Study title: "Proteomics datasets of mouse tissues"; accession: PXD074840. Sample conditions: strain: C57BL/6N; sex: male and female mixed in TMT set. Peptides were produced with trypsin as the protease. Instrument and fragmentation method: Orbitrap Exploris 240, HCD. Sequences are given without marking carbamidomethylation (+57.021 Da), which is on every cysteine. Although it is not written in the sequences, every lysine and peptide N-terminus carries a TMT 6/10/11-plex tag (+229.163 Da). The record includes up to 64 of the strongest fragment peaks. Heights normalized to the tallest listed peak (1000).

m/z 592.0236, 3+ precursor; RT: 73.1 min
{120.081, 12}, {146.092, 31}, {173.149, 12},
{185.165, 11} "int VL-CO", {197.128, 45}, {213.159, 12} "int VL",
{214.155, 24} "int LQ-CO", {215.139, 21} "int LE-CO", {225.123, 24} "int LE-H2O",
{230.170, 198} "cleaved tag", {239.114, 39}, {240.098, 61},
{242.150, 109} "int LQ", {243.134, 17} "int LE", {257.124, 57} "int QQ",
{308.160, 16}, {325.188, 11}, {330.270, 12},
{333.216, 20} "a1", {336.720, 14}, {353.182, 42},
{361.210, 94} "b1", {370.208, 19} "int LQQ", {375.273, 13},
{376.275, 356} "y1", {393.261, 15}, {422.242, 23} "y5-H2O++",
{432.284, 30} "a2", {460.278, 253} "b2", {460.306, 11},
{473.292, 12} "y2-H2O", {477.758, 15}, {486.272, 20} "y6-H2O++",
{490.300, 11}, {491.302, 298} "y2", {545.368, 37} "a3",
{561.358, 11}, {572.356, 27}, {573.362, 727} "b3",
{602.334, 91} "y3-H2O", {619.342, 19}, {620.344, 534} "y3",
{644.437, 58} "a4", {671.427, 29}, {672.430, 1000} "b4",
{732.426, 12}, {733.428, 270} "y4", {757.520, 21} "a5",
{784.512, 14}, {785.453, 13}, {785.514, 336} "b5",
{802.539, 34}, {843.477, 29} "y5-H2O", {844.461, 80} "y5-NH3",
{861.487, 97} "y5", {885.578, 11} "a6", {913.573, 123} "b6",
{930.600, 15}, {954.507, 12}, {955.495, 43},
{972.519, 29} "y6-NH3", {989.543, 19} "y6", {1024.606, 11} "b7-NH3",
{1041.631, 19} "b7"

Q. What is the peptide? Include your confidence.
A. MVLVLQQLEDK
Est. probability: 99%

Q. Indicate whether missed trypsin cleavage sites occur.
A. There are none.